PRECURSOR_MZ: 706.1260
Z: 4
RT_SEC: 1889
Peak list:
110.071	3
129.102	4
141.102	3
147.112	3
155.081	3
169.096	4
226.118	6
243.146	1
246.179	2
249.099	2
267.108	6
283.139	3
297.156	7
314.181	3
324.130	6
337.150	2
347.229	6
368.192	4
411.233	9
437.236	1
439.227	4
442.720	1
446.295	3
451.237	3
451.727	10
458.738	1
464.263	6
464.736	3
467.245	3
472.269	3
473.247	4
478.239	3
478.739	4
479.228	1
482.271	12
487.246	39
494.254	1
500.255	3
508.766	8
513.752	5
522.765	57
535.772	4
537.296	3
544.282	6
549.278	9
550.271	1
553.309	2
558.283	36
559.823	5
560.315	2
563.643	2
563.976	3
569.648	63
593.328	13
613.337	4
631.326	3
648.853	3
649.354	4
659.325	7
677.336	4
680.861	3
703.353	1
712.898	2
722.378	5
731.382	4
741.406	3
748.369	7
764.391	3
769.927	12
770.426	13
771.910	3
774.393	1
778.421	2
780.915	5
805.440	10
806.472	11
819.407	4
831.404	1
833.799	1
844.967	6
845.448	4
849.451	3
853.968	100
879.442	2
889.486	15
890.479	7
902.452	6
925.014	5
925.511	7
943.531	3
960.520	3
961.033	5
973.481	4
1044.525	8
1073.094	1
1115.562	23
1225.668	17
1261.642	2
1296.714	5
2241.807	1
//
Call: (+42.01)-SHGPKQPGAAAAPAGGKAPGQHGGFVVTVK - 0.99
Mods: acetylation on the N-terminus
Error: -1.2 ppm
Backbone bonds with an ion: 22 of 29
Protein match: SWI/SNF-related matrix-associated actin-dependent regulator of chromatin subfamily E member 1-related (HMG20B, Q9P0W2)
Residues: 2-31
Order taken from the database: S1-H2, P4-K5, P19-Q21, G23-V26
Annotated peaks:
110.071,imm H
129.102,y1-H2O
141.102,int. AP-CO
147.112,y1
155.081,int. GP
169.096,int. AP
226.118,int. QP
243.146,int. GGK
246.179,y2
249.099,b2-H2O
267.108,b2
283.139,int. QPG
297.156,int. PGAA
314.181,int. AGGK
324.130,b3
347.229,y3
368.192,int. PGAAA
411.233,int. GPKQ
439.227,int. PGAAAA
442.720,b9-H2O^2
446.295,y4
451.727,b9^2
472.269,y9^2
478.239,b10-H2O^2
478.739,b10-NH3^2
482.271,int. PAGGKA
487.246,b10^2
513.752,b11-H2O^2
522.765,b11^2
537.296,y17^3
549.278,b5
558.283,b12^2
569.648,y18^3
593.328,y19^3
613.337,y12^2
648.853,y13^2
649.354,y13^2 13C
659.325,b6-H2O
677.336,b6
712.898,y14^2
741.406,y15^2
769.927,y16^2
770.426,y16^2 13C
774.393,b7
805.440,y17^2
806.472,y8
831.404,b8
844.967,y18-H2O^2
845.448,y18-NH3^2
853.968,y18^2
889.486,y19^2
902.452,b9
925.014,y20^2
925.511,y9-H2O
943.531,y9
960.520,y21^2
973.481,b10
1044.525,b11
1073.094,y24^2
1115.562,b12
1225.668,y12
1296.714,y13

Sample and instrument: The analysed material came from Homo sapiens. Protein cleavage by trypsin. Method used for fragmentation: HCD.